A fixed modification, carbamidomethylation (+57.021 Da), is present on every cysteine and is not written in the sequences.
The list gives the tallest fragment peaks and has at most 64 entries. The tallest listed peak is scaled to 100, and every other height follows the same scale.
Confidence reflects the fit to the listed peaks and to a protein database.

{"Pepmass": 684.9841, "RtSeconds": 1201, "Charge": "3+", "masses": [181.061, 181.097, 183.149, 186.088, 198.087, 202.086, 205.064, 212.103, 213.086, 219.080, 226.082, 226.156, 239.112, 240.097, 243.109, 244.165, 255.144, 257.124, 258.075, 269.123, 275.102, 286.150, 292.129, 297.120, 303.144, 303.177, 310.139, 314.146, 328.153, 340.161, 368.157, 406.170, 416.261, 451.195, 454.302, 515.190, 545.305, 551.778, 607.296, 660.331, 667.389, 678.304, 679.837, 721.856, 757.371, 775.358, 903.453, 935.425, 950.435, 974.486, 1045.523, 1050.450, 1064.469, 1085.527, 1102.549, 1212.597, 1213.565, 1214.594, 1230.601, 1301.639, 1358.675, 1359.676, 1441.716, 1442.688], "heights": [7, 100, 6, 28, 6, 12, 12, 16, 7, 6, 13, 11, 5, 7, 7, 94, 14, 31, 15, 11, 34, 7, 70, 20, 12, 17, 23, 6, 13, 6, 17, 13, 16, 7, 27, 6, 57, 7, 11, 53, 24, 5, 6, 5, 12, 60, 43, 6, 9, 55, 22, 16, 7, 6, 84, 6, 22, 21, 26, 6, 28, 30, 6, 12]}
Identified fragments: 186.088 [NA internal] | 205.064 [M[Oxidation]G internal] | 219.080 [AM[Oxidation] internal] | 243.109 [QN internal] | 257.124 [NAA internal] | 275.102 [b2-NH3] | 286.150 [y2-NH3] | 292.129 [b2] | 303.177 [y2] | 314.146 [QNA internal] | 406.170 [b3] | 416.261 [y3] | 545.305 [y4] | 551.778 [y10^2+] | 607.296 [y11-NH3^2+] | 660.331 [y5] | 679.837 [y13^2+] | 775.358 [y6] | 903.453 [y7] | 974.486 [y8] | 1045.523 [y9] | 1085.527 [y10-NH3] | 1102.549 [y10] | 1212.597 [y11-H2O] | 1214.594 [b13-CH4SO] | 1230.601 [y11] | 1301.639 [y12] | 1358.675 [y13] | 1359.676 [y13 13C]
Best candidate: YQNAAM[Oxidation]GAQGAAKDDEIQR
Confidence: 99%
Mods: oxidation on M6; Chemical formula: C83H133N27O32S; Calculated mass: 2051.9331 Da; Precursor error: -1.3 ppm; Bond coverage: 14 of 18; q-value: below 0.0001; From protein: C2 domain-containing protein (LMXM_33_2540, E9B545); Organism: Leishmania mexicana; Order taken from the database: Y1-Q2, A4-M6, Q18-R19

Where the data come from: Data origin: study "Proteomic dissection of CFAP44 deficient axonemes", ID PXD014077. This one is from Leishmania mexicana MHOM/GT/2001/U1103. Experimental condition: strain: MHOM/GT/2001/U1103 Cas9 T7; material: flagellar skeletons (axonemes) of promastigotes; genotype: parental (Cas9 T7); extract: detergent- and salt-insoluble flagellar skeleton fraction. For digestion, trypsin was used. The mass spectrometer used was Q Exactive, with HCD as the fragmentation method.